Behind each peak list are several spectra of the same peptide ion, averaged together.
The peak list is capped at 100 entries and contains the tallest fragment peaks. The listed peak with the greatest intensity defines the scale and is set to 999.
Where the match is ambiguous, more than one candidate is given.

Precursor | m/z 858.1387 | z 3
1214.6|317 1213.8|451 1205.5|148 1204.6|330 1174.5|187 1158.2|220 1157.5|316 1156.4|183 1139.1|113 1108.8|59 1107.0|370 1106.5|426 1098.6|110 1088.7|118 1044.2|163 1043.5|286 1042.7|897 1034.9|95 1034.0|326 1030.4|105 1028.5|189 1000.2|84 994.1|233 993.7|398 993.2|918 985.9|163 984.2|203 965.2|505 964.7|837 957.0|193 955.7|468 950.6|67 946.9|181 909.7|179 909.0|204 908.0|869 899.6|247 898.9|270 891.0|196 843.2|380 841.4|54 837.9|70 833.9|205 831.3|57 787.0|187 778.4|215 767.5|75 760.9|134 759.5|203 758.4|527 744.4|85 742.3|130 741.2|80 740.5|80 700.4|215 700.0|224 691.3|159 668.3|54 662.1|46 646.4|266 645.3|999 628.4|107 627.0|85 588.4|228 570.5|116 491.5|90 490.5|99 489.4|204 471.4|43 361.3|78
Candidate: DIANTGLRPVM(ox)TLSSEIIGVQTLK (90%)
Modifications: oxidation on M11; Theoretical neutral mass: 2571.3942 Da; Intensity explained: 51%; Bonds covered: 10 of 23; Protein's organism: Escherichia coli; Stretches of unproven order: D1-R8, P9-L13, E16-I17
Fragment annotation: 645.3 (y6), 993.2 (b19^2+), 1042.7 (b20^2+), 908.0 (b17^2+), 964.7 (b18^2+), 758.4 (y7), 1213.8 (b23^2+), 1106.5 (b21^2+), 1204.6 (b23-18^2+), 1157.5 (b22^2+), 646.4 (y6 M+1), 588.4 (y5), 700.0 (b13^2+), 489.4 (y4), 984.2 (b19-18^2+), 759.5 (y7 M+1), 1174.5 (y11), 787.0 (b15^2+), 628.4 (y6-17), 740.5 (y7-18), 361.3 (y3), 668.3 (b7-17), 841.4 (b8), 471.4 (y4-18)

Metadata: Organism(s): Escherichia coli. How were the ions fragmented? By CID. Fragment tolerance: 0.5 m/z.